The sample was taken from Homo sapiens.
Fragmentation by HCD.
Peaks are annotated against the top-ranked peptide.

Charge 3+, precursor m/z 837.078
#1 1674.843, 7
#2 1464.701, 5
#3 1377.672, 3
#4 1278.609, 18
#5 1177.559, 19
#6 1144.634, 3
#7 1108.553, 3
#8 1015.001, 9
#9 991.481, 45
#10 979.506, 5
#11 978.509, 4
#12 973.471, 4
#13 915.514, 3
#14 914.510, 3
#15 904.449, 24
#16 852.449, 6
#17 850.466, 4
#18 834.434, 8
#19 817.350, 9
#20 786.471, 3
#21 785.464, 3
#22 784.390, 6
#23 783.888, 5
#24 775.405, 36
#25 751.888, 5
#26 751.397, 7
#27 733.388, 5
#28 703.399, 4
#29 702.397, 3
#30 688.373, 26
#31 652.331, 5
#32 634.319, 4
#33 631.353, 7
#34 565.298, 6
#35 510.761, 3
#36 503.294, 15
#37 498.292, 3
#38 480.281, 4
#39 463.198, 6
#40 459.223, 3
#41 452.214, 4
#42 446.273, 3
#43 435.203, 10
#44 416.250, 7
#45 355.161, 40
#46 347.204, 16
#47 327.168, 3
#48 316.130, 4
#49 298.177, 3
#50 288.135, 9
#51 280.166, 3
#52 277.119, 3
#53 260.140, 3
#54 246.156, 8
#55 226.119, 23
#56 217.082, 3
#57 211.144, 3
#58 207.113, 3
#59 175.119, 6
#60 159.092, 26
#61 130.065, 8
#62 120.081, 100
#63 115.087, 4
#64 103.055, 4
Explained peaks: 120.081 = F immonium | 991.481 = y10 | 355.161 = internal PQE | 775.405 = y8 | 688.373 = y7 | 159.092 = W immonium | 904.449 = y9 | 226.119 = internal PQ | 1177.559 = y11 | 1278.609 = y12 | 347.204 = y3 | 503.294 = y5 | 817.350 = b7-NH3 | 1015.001 = y19²⁺ | 288.135 = internal TW | 246.156 = y2 | 1674.843 = y16 | 631.353 = y6 | 175.119 = y1 | 565.298 = internal PQEPL | 463.198 = b4-NH3 | 1464.701 = y14 | 652.331 = internal PQEPLS | 452.214 = internal PQEP | 973.471 = y10-H2O | 316.130 = b3-NH3 | 1377.672 = y13 | 446.273 = y4 | 211.144 = internal PL | 217.082 = internal SE | 498.292 = internal PLSVT | 260.140 = internal TW-CO | 280.166 = internal PLS-H2O | 298.177 = internal PLS
Assignment: QGFFPQEPLSVTWSESGQGVTAR with an M+1 precursor 0.80 or Q[Deamidated]GFFPQEPLSVTWSESGQGVTAR 0.10
Organism: Homo sapiens; Measured neutral mass: 2508.212 Da (M+1 peak)